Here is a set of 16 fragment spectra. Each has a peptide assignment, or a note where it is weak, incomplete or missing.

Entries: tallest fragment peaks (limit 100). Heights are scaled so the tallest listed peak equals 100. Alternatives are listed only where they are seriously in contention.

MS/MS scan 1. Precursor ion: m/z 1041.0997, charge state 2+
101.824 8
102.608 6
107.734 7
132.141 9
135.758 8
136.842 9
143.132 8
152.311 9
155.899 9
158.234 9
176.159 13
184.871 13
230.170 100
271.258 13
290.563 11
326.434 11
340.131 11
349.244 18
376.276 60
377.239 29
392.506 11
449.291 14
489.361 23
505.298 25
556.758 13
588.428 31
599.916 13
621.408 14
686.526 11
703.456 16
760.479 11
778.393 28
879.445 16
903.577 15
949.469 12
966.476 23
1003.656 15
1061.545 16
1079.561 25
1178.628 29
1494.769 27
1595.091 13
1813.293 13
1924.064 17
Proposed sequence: (+229.16)-FQSGETSIVISDVLK(+229.16)
Confidence in the match: 0.99
What each peak is:
376.276 y(1)
489.361 y(2)
588.428 y(3)
703.456 y(4)
903.577 y(6)
377.239 b(1)
505.298 b(2)
778.393 b(5)
879.445 b(6)
966.476 b(7)
1079.561 b(8)
1178.628 b(9)
1061.545 b(8)-H2O
349.244 a(1)
230.170 cleaved tag

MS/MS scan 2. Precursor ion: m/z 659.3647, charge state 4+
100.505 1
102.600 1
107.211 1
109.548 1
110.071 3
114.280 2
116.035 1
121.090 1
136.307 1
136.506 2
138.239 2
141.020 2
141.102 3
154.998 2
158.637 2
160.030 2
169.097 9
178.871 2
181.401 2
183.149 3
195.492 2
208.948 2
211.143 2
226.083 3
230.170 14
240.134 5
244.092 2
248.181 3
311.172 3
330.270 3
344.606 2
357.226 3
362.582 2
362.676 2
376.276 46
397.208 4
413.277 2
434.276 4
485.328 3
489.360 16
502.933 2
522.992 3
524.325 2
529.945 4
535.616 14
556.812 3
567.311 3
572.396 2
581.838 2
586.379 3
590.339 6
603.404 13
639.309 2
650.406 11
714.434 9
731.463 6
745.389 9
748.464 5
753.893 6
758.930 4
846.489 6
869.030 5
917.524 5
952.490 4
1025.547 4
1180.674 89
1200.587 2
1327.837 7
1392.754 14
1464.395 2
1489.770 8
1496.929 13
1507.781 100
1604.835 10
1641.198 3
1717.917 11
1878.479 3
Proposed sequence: (+229.16)-HE(+14.02)K(+229.16)PTDPDDPLADQNIK(+229.16)
Confidence in the match: 0.75
Also possible: (+229.16)-HEK(+229.16)PTD(+14.02)PDDPLADQNIK(+229.16) 0.15
Same sequence; the site is what is uncertain.
What each peak is (top candidate):
376.276 y(1)
489.360 y(2)
603.404 y(3)
731.463 y(4)
846.489 y(5)
917.524 y(6)
434.276 b(3) 2+
1180.674 b(6)
1392.754 b(8)
1507.781 b(9)
1604.835 b(10)
535.616 b(10) 3+
1717.917 b(11)
952.490 b(13) 2+
586.379 y(3)-NH3
714.434 y(4)-NH3
524.325 b(5)-H2O 2+
581.838 b(6)-H2O 2+
1489.770 b(9)-H2O
745.389 b(9)-H2O 2+
183.149 internal PL-CO
211.143 internal PL
244.092 internal DQ
397.208 internal DPLA
639.309 internal PLADQN
110.071 imm H
230.170 cleaved tag

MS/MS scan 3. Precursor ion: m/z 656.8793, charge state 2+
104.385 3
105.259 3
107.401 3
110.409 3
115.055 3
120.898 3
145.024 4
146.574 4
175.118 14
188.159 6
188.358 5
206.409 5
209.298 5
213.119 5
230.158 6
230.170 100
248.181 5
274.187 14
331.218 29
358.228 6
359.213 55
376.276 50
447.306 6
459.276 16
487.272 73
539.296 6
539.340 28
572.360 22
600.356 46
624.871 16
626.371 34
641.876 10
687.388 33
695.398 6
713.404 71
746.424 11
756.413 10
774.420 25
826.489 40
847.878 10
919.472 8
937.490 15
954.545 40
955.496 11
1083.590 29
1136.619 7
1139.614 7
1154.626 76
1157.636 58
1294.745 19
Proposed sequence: (+229.16)-EQISSYK(+229.16)
Confidence in the match: 0.99
What each peak is:
376.276 y(1)
539.340 y(2)
626.371 y(3)
713.404 y(4)
826.489 y(5)
954.545 y(6)
359.213 b(1)
487.272 b(2)
600.356 b(3)
687.388 b(4)
774.420 b(5)
937.490 b(6)
695.398 y(4)-H2O
756.413 b(5)-H2O
919.472 b(6)-H2O
331.218 a(1)
459.276 a(2)
572.360 a(3)
746.424 a(5)
230.170 cleaved tag

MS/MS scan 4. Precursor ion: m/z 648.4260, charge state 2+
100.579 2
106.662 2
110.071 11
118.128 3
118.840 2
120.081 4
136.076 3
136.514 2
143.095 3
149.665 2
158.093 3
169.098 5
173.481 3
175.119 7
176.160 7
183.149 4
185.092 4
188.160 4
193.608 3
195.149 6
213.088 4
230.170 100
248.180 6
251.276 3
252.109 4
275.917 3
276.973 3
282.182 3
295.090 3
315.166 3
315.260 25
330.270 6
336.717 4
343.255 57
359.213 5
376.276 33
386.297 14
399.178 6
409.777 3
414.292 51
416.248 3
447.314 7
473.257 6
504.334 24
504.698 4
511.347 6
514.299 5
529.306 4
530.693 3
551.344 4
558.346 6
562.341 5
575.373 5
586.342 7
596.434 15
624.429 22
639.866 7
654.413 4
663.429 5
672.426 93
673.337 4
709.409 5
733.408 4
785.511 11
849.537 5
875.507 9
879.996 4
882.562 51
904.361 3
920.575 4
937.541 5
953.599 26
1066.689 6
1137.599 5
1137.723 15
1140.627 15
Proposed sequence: (+229.16)-LAPLPAGAK(+229.16)
Confidence in the match: 0.99
What each peak is:
376.276 y(1)
447.314 y(2)
504.334 y(3)
575.373 y(4)
672.426 y(5)
336.717 y(5) 2+
785.511 y(6)
882.562 y(7)
953.599 y(8)
343.255 b(1)
414.292 b(2)
511.347 b(3)
624.429 b(4)
849.537 b(7)
920.575 b(8)
558.346 y(4)-NH3
315.260 a(1)
386.297 a(2)
596.434 a(4)
169.098 internal AP
282.182 internal APL
230.170 cleaved tag

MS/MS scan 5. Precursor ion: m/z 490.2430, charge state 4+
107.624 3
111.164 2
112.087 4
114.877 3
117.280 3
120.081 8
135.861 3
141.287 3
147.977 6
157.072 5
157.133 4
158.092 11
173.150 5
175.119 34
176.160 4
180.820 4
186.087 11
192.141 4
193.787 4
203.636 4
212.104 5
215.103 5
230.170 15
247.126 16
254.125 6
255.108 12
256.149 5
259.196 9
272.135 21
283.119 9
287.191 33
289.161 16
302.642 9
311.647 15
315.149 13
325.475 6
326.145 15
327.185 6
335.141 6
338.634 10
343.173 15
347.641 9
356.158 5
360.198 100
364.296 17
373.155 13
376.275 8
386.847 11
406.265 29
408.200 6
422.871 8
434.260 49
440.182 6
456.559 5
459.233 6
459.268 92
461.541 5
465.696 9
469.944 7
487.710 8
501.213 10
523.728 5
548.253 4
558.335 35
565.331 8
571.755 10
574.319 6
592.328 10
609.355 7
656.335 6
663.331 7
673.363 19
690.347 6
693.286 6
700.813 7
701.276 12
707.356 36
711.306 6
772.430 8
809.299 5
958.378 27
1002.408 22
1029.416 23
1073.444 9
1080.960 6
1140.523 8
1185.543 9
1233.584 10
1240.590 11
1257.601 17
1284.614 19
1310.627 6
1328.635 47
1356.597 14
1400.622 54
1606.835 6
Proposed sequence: (+229.16)-GFGTDEQAIVDVVANR, carrying a calcium ion in place of two protons (+37.947 Da) at an undetermined site
Confidence in the match: 0.90
What each peak is:
175.119 y(1)
289.161 y(2)
360.198 y(3)
459.268 y(4)
558.335 y(5)
673.363 y(6)
772.430 y(7)
287.191 b(1)
434.260 b(2)
592.328 b(4)
707.356 b(5)
1002.408 b(7)
1073.444 b(8)
1400.622 b(11)
158.092 y(1)-NH3
272.135 y(2)-NH3
343.173 y(3)-NH3
656.335 y(6)-NH3
1233.584 y(11)-H2O
574.319 b(4)-H2O
259.196 a(1)
406.265 a(2)
186.087 internal AN
215.103 internal VD
112.087 imm R-NH3
120.081 imm F
230.170 cleaved tag

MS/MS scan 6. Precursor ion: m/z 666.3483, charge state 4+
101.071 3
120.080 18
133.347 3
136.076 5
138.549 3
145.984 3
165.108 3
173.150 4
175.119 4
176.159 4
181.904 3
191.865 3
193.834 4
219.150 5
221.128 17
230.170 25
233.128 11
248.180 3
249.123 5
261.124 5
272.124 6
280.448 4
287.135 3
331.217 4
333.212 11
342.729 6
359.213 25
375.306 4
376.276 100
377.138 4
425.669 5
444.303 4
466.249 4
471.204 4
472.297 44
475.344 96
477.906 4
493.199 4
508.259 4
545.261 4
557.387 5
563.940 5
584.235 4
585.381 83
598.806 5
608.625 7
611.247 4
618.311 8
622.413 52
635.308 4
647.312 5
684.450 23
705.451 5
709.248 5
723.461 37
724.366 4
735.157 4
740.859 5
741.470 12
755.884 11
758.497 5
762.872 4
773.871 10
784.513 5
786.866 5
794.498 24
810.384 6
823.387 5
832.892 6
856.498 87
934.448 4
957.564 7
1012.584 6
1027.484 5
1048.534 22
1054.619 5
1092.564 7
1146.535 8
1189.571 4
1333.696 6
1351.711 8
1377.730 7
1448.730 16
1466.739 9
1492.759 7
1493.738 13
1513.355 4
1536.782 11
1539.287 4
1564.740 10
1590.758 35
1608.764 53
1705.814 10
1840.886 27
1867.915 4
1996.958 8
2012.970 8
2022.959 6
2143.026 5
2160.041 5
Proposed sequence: (+229.16)-EILVGDVGQTVDDPYATFVK(+229.16) with a calcium ion in place of two protons (+37.947 Da) (unlocalised)
Confidence in the match: 0.90
What each peak is:
376.276 y(1)
475.344 y(2)
622.413 y(3)
723.461 y(4)
794.498 y(5)
957.564 y(6)
1054.619 y(7)
359.213 b(1)
472.297 b(2)
585.381 b(3)
684.450 b(4)
741.470 b(5)
856.498 b(6)
1012.584 b(8)
1493.738 b(12)
1608.764 b(13)
1705.814 b(14)
705.451 y(4)-H2O
1590.758 b(13)-H2O
2022.959 b(17)-H2O
331.217 a(1)
444.303 a(2)
557.387 a(3)
221.128 internal TF-CO
233.128 internal PY-CO
249.123 internal TF
261.124 internal PY
272.124 internal VGD
287.135 internal GQT
101.071 imm Q
120.080 imm F
136.076 imm Y
230.170 cleaved tag

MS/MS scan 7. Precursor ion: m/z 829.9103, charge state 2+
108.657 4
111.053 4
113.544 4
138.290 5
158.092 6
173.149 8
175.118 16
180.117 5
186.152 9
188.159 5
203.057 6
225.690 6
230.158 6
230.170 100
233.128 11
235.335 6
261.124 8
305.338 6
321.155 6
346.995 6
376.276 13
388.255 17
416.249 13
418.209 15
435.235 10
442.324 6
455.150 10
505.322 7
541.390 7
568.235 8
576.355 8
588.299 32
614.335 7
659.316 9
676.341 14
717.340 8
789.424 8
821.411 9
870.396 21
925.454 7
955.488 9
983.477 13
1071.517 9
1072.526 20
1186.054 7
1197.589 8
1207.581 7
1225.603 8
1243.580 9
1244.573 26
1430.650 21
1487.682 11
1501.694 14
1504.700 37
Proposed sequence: (+229.16)-WGDEH(+15.99)IPGSPYR
Confidence in the match: 0.90
What each peak is:
175.118 y(1)
435.235 y(3)
676.341 y(6)
789.424 y(7)
1071.517 y(9)
1243.580 y(11)
416.249 b(1)
588.299 b(3)
717.340 b(4)
870.396 b(5)
983.477 b(6)
158.092 y(1)-NH3
321.155 y(2)-NH3
418.209 y(3)-NH3
659.316 y(6)-NH3
925.454 y(8)-NH3
388.255 a(1)
955.488 a(6)
455.150 internal GDEH(+15.99)
230.170 cleaved tag

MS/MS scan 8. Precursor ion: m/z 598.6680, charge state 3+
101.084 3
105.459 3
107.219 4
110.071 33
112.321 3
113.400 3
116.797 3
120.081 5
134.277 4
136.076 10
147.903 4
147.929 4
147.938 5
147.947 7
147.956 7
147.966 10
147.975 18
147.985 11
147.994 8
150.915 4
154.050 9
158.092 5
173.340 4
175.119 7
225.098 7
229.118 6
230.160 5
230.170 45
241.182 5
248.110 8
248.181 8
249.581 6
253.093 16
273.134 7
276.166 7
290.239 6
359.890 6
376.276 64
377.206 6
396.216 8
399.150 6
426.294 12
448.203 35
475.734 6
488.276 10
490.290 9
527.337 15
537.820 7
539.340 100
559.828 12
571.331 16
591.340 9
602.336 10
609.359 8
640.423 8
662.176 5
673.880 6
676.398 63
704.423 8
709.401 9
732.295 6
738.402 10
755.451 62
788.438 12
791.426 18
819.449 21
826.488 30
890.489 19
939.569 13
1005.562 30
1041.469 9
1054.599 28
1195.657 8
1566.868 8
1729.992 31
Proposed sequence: (+229.16)-M(+15.99)LTLDALDHYK(+229.16)
Confidence in the match: 0.99
What each peak is:
376.276 y(1)
539.340 y(2)
676.398 y(3)
791.426 y(4)
396.216 y(4) 2+
488.276 y(6) 2+
602.336 y(8) 2+
709.401 y(10) 2+
377.206 b(1)
490.290 b(2)
591.340 b(3)
704.423 b(4)
819.449 b(5)
890.489 b(6)
426.294 b(2)-CH4SO
527.337 b(3)-CH4SO
640.423 b(4)-CH4SO
755.451 b(5)-CH4SO
826.488 b(6)-CH4SO
939.569 b(7)-CH4SO
1054.599 b(8)-CH4SO
110.071 imm H
136.076 imm Y
230.170 cleaved tag

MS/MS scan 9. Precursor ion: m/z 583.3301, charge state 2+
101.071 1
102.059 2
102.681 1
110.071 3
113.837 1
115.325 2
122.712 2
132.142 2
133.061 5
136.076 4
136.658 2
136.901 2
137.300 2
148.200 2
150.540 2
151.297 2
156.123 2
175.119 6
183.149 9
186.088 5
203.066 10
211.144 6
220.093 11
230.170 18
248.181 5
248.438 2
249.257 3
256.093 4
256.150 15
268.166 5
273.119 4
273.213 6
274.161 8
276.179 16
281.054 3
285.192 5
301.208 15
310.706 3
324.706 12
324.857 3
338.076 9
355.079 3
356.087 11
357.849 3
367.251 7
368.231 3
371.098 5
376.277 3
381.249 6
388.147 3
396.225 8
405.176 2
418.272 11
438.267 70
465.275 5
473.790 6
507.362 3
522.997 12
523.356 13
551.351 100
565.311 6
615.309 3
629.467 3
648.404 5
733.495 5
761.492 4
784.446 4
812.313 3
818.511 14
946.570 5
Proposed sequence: (+229.16)-AHLPLGQSN
Confidence in the match: 0.99
What each peak is:
133.061 y(1)
220.093 y(2)
405.176 y(4)
615.309 y(6)
301.208 b(1)
438.267 b(2)
551.351 b(3)
648.404 b(4)
324.706 b(4) 2+
761.492 b(5)
381.249 b(5) 2+
818.511 b(6)
946.570 b(7)
473.790 b(7) 2+
203.066 y(2)-NH3
388.147 y(4)-NH3
465.275 b(7)-NH3 2+
273.213 a(1)
523.356 a(3)
733.495 a(5)
183.149 internal LP-CO
186.088 internal GQ
211.144 internal LP
268.166 internal PLG
273.119 internal GQS
396.225 internal PLGQ
101.071 imm Q
110.071 imm H
230.170 cleaved tag

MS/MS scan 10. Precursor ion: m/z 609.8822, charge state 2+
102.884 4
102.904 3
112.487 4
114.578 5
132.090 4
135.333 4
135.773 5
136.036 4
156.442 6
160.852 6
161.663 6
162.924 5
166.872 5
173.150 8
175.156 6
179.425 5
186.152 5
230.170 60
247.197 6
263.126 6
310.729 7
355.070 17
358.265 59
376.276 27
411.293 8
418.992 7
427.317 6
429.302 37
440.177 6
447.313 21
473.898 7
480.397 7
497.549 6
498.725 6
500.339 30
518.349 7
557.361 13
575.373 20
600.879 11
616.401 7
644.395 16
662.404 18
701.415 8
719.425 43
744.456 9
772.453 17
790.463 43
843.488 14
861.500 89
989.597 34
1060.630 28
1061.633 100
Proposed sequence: K(+229.16)AAGSGAAK(+229.16)
Confidence in the match: 0.90
Also possible: (+229.16)-KAAGSGAAK(+229.16) 0.10
Same sequence; the site is what is uncertain.
What each peak is (top candidate):
376.276 y(1)
447.313 y(2)
518.349 y(3)
575.373 y(4)
662.404 y(5)
719.425 y(6)
790.463 y(7)
861.500 y(8)
429.302 b(2)
500.339 b(3)
557.361 b(4)
644.395 b(5)
701.415 b(6)
772.453 b(7)
843.488 b(8)
358.265 y(1)-H2O
411.293 b(2)-H2O
616.401 a(5)
744.456 a(7)
600.879 precursor-H2O 2+
230.170 cleaved tag

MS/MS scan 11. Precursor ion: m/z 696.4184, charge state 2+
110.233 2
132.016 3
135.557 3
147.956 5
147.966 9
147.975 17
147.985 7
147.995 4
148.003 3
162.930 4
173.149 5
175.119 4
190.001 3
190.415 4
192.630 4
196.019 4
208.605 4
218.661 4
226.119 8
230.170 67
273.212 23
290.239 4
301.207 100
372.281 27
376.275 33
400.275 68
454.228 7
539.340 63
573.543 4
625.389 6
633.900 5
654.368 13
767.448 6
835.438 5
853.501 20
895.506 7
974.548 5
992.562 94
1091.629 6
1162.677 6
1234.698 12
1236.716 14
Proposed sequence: (+229.16)-AVPGALDYK(+229.16)
Confidence in the match: 0.99
What each peak is:
376.275 y(1)
539.340 y(2)
654.368 y(3)
767.448 y(4)
895.506 y(6)
992.562 y(7)
1091.629 y(8)
301.207 b(1)
400.275 b(2)
625.389 b(5)
853.501 b(7)
974.548 y(7)-H2O
273.212 a(1)
372.281 a(2)
226.119 internal PGA
454.228 internal PGALD
230.170 cleaved tag

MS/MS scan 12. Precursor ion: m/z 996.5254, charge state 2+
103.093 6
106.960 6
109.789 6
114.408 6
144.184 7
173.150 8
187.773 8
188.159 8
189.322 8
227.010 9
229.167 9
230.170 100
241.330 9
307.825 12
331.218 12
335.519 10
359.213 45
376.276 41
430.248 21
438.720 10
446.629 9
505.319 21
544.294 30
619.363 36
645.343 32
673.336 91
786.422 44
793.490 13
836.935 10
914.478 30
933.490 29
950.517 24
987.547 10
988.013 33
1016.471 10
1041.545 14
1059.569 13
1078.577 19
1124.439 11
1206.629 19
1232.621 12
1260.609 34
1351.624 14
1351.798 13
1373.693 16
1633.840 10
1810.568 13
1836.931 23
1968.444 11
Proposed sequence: (+229.16)-EANELQQW(+31.99)INEK(+229.16)
Confidence in the match: 0.90
What each peak is:
376.276 y(1)
505.319 y(2)
619.363 y(3)
950.517 y(5)
1078.577 y(6)
1206.629 y(7)
1633.840 y(11)
359.213 b(1)
430.248 b(2)
544.294 b(3)
673.336 b(4)
786.422 b(5)
914.478 b(6)
1260.609 b(8)
1373.693 b(9)
933.490 y(5)-NH3
331.218 a(1)
645.343 a(4)
1232.621 a(8)
988.013 precursor-NH3 2+
230.170 cleaved tag

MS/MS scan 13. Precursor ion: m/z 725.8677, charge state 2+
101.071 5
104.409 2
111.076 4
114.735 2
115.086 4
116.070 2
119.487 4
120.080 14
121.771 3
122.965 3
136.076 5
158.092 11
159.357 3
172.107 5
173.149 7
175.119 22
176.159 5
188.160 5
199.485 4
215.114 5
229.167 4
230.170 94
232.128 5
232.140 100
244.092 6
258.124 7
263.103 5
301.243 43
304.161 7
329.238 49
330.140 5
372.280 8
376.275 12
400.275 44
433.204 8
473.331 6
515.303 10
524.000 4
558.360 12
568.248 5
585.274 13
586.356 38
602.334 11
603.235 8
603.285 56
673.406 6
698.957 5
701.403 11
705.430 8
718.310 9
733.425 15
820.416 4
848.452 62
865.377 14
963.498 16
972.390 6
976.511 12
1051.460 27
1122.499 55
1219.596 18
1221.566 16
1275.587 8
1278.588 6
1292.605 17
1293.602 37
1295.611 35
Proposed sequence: (+229.16)-VAWFDQQN(+0.98)GR
Confidence in the match: 0.99
What each peak is:
175.119 y(1)
232.140 y(2)
603.285 y(5)
718.310 y(6)
865.377 y(7)
1051.460 y(8)
1122.499 y(9)
329.238 b(1)
400.275 b(2)
586.356 b(3)
733.425 b(4)
848.452 b(5)
976.511 b(6)
1219.596 b(8)
158.092 y(1)-NH3
215.114 y(2)-NH3
330.140 y(3)-NH3
301.243 a(1)
372.280 a(2)
558.360 a(3)
705.430 a(4)
244.092 internal DQ
258.124 internal AW
263.103 internal FD
101.071 imm Q
120.080 imm F
230.170 cleaved tag

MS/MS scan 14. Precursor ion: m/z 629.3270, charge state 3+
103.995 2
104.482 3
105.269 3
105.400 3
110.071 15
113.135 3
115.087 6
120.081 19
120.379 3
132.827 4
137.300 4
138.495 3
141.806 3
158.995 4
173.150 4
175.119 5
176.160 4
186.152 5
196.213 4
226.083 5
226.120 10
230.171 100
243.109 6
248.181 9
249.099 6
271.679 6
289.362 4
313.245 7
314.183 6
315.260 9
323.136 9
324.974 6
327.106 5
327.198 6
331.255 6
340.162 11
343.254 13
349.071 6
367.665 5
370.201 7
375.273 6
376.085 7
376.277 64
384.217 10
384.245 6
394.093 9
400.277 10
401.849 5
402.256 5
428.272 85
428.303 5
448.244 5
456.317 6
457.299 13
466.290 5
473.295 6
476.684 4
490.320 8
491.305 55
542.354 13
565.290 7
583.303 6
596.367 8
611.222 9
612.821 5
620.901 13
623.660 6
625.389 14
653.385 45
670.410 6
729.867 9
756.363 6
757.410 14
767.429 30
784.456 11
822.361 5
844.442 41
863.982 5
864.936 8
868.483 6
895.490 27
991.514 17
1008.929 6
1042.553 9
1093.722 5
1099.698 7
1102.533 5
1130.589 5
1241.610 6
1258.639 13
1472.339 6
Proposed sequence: (+229.16)-PTPQNQFSEHDK(+229.16)
Confidence in the match: 0.90
What each peak is:
376.277 y(1)
491.305 y(2)
757.410 y(4)
844.442 y(5)
991.514 y(6)
729.867 y(10) 2+
428.272 b(2)
653.385 b(4)
767.429 b(5)
895.490 b(6)
1042.553 b(7)
1258.639 b(9)
473.295 y(2)-H2O
370.201 y(4)-H2O 2+
1102.533 y(7)-NH3
1241.610 b(9)-NH3
400.277 a(2)
625.389 a(4)
623.660 precursor-NH3 3+
226.120 internal PQ
243.109 internal QN
340.162 internal PQN
110.071 imm H
120.081 imm F
230.171 cleaved tag

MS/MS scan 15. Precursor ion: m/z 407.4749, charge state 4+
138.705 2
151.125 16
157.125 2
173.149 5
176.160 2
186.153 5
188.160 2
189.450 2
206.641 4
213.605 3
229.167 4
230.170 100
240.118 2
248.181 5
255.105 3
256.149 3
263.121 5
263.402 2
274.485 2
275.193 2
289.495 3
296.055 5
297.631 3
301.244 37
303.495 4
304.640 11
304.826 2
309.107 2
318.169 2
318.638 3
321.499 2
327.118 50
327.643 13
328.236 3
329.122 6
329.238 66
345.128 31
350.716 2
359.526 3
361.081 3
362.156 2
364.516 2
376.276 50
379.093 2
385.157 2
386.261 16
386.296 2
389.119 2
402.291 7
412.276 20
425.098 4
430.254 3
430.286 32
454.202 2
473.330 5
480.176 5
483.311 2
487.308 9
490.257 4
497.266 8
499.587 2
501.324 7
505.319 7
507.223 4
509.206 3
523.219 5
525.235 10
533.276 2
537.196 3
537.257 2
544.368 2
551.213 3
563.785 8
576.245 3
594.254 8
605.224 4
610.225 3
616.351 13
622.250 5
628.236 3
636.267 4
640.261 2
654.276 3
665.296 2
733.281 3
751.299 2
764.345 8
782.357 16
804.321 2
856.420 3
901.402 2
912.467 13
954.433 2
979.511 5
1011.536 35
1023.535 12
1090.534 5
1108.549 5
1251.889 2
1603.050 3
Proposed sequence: (+229.16)-VTADVINAAEK(+229.16) and a calcium ion in place of two protons (+37.947 Da), position not fixed by the fragments
Confidence in the match: 0.90
What each peak is:
376.276 y(1)
912.467 y(6)
1011.536 y(7)
563.785 y(8) 2+
329.238 b(1)
430.286 b(2)
501.324 b(3)
616.351 b(4)
782.357 y(5)-NH3
497.266 y(7)-H2O 2+
1108.549 y(8)-H2O
412.276 b(2)-H2O
483.311 b(3)-H2O
301.244 a(1)
402.291 a(2)
473.330 a(3)
230.170 cleaved tag

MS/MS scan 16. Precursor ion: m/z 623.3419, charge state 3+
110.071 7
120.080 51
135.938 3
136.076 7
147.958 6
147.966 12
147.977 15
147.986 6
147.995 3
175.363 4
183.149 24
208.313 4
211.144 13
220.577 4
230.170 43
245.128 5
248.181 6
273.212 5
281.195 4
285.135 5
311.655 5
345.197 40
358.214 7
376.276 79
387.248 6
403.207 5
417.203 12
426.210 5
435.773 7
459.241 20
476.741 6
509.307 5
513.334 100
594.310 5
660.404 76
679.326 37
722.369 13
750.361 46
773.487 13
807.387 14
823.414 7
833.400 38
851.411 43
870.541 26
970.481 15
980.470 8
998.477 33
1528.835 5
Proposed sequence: (+229.16)-N(+0.98)NYGATFPIFHK(+229.16)
Confidence in the match: 0.98
What each peak is:
376.276 y(1)
513.334 y(2)
660.404 y(3)
773.487 y(4)
387.248 y(4) 2+
870.541 y(5)
435.773 y(5) 2+
509.307 y(6) 2+
345.197 b(1)
459.241 b(2)
679.326 b(4)
750.361 b(5)
851.411 b(6)
998.477 b(7)
833.400 b(6)-H2O
980.470 b(7)-H2O
594.310 a(3)
722.369 a(5)
823.414 a(6)
970.481 a(7)
183.149 internal PI-CO
211.144 internal PI
245.128 internal FP
285.135 internal FH
358.214 internal FPI
110.071 imm H
120.080 imm F
136.076 imm Y
230.170 cleaved tag

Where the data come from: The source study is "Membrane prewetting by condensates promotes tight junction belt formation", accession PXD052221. The material is from Canis lupus familiaris. Protease used: trypsin. Instrument for these spectra: Orbitrap Fusion Lumos.